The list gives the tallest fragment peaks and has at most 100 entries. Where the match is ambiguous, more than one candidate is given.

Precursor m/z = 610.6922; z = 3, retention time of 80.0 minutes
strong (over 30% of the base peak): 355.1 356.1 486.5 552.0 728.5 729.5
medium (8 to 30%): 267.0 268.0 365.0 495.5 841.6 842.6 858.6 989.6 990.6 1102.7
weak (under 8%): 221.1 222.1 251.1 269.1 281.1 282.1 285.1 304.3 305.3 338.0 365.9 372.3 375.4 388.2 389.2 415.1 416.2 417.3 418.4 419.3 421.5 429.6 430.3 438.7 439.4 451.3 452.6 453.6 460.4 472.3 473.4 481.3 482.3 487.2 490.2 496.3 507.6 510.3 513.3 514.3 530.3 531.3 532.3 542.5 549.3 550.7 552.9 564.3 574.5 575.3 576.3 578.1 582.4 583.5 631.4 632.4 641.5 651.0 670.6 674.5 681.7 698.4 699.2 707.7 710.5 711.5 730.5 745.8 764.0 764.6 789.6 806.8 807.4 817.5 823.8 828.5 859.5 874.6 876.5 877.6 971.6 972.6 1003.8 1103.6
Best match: (+304.21)-NLAADSLLPTLLER, 0.99
Modifications: an iTRAQ 8-plex tag on the N-terminus
Matched intensity: 56%
Backbone bonds with an ion: 11 of 13
Ion assignments: {"728.5": "y6", "729.5": "y6 iso1", "486.5": "b7-H2O^2+", "552.0": "b8^2+", "495.5": "b7^2+", "841.6": "y7", "989.6": "b7", "365.0": "y6^2+", "990.6": "b7 iso1", "842.6": "y7 iso1", "858.6": "b6-H2O", "267.0": "b2^2+", "1102.7": "b8", "876.5": "b6", "1103.6": "b8 iso1", "764.0": "b12^2+", "530.3": "y4", "417.3": "y3", "419.3": "b1", "877.6": "b6 iso1", "789.6": "b5", "971.6": "b7-H2O", "631.4": "y5", "674.5": "b4", "304.3": "y2", "651.0": "b10^2+"}

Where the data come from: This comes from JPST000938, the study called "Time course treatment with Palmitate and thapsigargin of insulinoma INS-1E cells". Material from Rattus rattus was analysed. Sample details: material: INS-1E insulinoma cells; strain: INS-1E. The peptides come from proteins digested with trypsin. Instrument: LTQ Orbitrap Velos (fragmentation by CID). Low-resolution MS/MS; allow 0.5 m/z on fragment masses.